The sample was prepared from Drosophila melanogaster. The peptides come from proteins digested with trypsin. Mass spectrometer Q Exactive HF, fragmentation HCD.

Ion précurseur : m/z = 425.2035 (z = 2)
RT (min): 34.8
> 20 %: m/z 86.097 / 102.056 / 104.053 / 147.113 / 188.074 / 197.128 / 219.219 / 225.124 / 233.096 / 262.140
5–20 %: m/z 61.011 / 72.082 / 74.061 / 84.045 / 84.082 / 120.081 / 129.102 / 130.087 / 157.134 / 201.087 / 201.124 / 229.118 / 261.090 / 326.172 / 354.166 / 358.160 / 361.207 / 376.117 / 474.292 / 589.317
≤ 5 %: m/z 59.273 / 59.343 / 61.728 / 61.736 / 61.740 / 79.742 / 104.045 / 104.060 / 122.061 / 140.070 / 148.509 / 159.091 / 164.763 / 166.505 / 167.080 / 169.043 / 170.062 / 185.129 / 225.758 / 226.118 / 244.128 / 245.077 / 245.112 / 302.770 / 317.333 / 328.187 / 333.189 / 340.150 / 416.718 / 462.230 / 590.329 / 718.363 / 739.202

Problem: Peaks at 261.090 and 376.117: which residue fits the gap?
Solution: The gap equals 115.027 and corresponds to aspartate (D), which has a residue mass of 115.027.

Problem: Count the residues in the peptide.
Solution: 7 residues in total.

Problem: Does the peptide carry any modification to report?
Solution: Yes, the peptide is modified: deamidation on Q2.

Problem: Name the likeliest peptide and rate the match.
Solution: MQ[+0.9840]DLVDK
Assignment confidence: very strong

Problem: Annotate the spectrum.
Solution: 72.082 (immonium V) | 84.082 (immonium K-NH3) | 86.097 (immonium L/I) | 104.053 (immonium M) | 129.102 (y_1-H2O) | 130.087 (y_1-NH3) | 147.113 (y_1) | 201.124 (int. DL-CO) | 229.118 (int. DL) | 233.096 (a_2) | 244.128 (y_2-H2O) | 245.077 (int. Q[+0.9840]D) | 245.112 (y_2-NH3) | 261.090 (b_2) | 262.140 (y_2) | 328.187 (int. DLV) | 358.160 (int. Q[+0.9840]DL) | 361.207 (y_3) | 376.117 (b_3) | 474.292 (y_4) | 589.317 (y_5) | 718.363 (y_6)

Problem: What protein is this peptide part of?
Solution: Myosin heavy chain, muscle (Mhc, P05661), residues 1863 to 1869 (other genes whose proteins hold it: 1).

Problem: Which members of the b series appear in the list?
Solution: b2 and b3.

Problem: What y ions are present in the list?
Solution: y1, y2, y3, y4, y5 and y6.

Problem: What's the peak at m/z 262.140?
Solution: Peak at m/z 262.140, assigned y_2: the last 2 residues (DK), charge 1+.